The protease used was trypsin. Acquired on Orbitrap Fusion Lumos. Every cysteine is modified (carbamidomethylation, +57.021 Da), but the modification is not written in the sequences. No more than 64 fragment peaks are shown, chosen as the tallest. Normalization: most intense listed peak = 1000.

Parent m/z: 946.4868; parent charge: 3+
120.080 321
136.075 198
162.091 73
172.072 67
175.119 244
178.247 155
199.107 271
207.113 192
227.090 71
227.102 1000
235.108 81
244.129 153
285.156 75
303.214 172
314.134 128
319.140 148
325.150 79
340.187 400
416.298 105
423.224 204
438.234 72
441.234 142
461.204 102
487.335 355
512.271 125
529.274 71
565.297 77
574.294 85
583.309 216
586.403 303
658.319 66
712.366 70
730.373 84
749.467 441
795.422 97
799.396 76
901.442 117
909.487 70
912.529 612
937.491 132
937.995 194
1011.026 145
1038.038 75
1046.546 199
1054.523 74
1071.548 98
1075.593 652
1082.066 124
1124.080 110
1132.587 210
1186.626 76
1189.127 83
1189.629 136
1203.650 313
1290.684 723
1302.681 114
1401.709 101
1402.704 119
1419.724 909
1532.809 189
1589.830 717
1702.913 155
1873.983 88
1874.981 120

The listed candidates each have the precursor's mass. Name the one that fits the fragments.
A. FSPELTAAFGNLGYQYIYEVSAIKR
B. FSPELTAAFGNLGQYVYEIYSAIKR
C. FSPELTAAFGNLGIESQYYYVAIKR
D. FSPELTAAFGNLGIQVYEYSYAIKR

FSPELTAAFGNLGIESQYYYVAIKR, option C.

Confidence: almost certain
Ion assignments: 120.080 (F immonium), 136.075 (Y immonium), 172.072 (int. GN), 175.119 (y1), 199.107 (int. PE-CO), 207.113 (a2), 227.102 (int. PE), 235.108 (b2), 244.129 (int. TAA), 285.156 (int. GNL), 303.214 (y2), 314.134 (int. SPE), 319.140 (int. FGN), 340.187 (int. PEL), 416.298 (y3), 441.234 (int. PELT), 461.204 (b4), 487.335 (y4), 512.271 (int. PELTA), 583.309 (int. PELTAA), 586.403 (y5), 749.467 (y6), 795.422 (y13++), 799.396 (b8-H2O), 912.529 (y7), 937.491 (y16++), 937.995 (y16++ M+1), 1011.026 (y17++), 1038.038 (y18-NH3++), 1046.546 (y18++), 1075.593 (y8), 1082.066 (y19++), 1124.080 (y20-NH3++), 1132.587 (y20++), 1186.626 (y9-NH3), 1189.127 (y21++), 1189.629 (y21++ M+1), 1203.650 (y9), 1290.684 (y10), 1401.709 (b14-NH3), 1402.704 (y11-NH3), 1419.724 (y11), 1532.809 (y12), 1589.830 (y13), 1702.913 (y14), 1873.983 (y16), 1874.981 (y16 M+1)